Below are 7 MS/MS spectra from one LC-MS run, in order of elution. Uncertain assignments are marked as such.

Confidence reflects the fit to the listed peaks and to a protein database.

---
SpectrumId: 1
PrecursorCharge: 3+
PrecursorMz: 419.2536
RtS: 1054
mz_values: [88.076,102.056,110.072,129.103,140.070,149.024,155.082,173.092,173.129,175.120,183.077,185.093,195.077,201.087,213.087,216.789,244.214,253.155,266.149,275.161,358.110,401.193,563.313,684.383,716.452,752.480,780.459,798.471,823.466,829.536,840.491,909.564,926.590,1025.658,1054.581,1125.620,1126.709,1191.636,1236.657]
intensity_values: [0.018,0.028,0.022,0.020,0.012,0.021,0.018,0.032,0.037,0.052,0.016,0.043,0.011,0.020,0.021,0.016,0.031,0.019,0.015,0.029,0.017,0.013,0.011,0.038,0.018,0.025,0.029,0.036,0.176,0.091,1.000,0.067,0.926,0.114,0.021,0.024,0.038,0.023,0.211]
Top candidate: ETVPLERKKR (probable)
Peak assignments: a1 at 102.056, y1 at 175.120, b2-18 at 213.087, y5 at 716.452, PLERKK internal at 752.480, y6 at 829.536, y7-17 at 909.564, y7 at 926.590, y8 at 1025.658, y9 at 1126.709

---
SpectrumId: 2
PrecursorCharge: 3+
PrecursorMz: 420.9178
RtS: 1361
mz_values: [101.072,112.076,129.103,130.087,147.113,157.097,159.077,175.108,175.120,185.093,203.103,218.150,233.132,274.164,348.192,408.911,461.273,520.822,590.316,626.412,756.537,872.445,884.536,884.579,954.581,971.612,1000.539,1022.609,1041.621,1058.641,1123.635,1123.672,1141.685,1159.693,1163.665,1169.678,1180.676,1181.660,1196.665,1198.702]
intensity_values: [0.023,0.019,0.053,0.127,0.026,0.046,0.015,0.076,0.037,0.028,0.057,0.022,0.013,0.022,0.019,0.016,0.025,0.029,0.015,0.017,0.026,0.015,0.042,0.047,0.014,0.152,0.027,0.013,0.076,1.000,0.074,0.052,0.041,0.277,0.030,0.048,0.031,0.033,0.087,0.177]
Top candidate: TTSSQILARKR (probable)
Peak assignments: imm. Q at 101.072, a2 at 175.108, y1 at 175.120, b2-18 at 185.093, b2 at 203.103, y9-18^2 at 520.822, y5-17 at 626.412, y7 at 884.579, y8-17 at 954.581, y8 at 971.612, y9-17 at 1041.621, y9 at 1058.641, y10-18 at 1141.685, y10 at 1159.693

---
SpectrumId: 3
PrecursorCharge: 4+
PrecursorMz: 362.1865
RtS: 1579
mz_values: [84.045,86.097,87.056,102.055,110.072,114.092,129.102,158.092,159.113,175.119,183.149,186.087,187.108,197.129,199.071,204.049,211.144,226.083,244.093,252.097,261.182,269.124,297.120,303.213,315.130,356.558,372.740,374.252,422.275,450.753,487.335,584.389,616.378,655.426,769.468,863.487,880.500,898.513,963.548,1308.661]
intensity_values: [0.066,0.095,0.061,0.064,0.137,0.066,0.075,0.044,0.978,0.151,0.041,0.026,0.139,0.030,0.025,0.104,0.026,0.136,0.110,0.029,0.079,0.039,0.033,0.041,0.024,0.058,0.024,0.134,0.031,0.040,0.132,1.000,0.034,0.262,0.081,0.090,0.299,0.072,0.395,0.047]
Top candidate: no peptide assigned
Some peaks fit a peptide that may have been co-isolated: SVENAPLAKR (3+, m/z 362.21): y1 at 175.119, b2 at 187.108, y2 at 303.213, y3 at 374.252, y4 at 487.335, y5 at 584.389, y6 at 655.426, y7 at 769.468, y8 at 898.513

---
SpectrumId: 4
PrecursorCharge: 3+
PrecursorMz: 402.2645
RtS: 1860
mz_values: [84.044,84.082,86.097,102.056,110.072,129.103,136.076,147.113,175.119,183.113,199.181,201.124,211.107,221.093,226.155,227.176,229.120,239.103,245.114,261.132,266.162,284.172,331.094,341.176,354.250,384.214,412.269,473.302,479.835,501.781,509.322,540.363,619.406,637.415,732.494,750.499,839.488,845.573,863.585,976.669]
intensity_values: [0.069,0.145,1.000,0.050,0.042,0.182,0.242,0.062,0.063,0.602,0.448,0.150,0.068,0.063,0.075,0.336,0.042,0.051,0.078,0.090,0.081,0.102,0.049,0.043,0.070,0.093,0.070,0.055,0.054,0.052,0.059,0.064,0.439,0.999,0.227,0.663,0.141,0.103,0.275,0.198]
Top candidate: EVIILPKKHK (confident)
Peak assignments: imm. E-18 at 84.044, imm. K-17 at 84.082, imm. L/I at 86.097, a1 at 102.056, imm. H at 110.072, y1-18 at 129.103, y1 at 147.113, II-28 internal at 199.181, a2 at 201.124, b2-18 at 211.107, PK internal at 226.155, II internal at 227.176, b2 at 229.120, y2-18 at 266.162, y2 at 284.172, PKK internal at 354.250, y3 at 412.269, y4 at 540.363, y5 at 637.415, y6 at 750.499, y7 at 863.585, y8 at 976.669

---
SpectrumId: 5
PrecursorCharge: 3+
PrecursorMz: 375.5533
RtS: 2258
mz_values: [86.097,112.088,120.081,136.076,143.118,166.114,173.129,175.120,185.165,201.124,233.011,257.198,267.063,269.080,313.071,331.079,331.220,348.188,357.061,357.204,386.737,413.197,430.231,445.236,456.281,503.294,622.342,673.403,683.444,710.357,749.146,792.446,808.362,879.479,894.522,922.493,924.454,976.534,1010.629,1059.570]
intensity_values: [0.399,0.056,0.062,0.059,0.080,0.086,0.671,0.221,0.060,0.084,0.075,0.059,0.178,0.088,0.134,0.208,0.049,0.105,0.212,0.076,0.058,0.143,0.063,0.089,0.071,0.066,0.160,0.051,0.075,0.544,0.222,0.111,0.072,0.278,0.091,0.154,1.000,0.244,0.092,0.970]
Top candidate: none found

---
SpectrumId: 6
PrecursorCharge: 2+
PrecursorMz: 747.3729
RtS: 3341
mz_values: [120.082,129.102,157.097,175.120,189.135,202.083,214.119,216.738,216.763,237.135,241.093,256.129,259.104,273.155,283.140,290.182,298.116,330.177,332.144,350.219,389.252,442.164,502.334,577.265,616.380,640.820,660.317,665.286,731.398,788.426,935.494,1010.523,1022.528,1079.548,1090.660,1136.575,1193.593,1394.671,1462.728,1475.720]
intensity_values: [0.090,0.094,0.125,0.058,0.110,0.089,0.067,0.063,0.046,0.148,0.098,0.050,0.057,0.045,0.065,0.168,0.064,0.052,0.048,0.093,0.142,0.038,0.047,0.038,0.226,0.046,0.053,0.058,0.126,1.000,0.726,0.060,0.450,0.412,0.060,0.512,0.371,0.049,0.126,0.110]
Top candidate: unknown

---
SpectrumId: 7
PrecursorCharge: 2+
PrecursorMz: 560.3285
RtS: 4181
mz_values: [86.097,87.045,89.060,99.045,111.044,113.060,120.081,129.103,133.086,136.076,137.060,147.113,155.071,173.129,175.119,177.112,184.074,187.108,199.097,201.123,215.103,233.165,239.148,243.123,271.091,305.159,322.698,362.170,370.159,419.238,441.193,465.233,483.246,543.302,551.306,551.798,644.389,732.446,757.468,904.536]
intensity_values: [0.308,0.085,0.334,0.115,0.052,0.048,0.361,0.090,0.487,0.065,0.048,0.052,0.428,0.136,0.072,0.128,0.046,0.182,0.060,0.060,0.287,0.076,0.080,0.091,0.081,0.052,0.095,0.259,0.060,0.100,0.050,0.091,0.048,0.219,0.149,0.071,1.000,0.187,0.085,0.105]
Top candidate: unassigned
Some peaks fit a peptide that may have been co-isolated: DVFIPKPFR (2+, m/z 559.82): y1 at 175.119, b2 at 215.103, b3 at 362.170, y3 at 419.238, y5 at 644.389, y6 at 757.468, y7 at 904.536

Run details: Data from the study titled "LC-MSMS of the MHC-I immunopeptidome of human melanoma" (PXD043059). Origin (species): Homo sapiens. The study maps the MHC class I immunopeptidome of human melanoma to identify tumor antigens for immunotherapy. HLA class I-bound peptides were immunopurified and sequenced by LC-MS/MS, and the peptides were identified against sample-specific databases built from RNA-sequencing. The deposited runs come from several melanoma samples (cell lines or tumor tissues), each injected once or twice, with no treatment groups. Recorded for this sample: extract: MHC class I immunoprecipitated peptides. Take into account that no protease digestion was applied to these peptides. Spectrometer: orbitrap.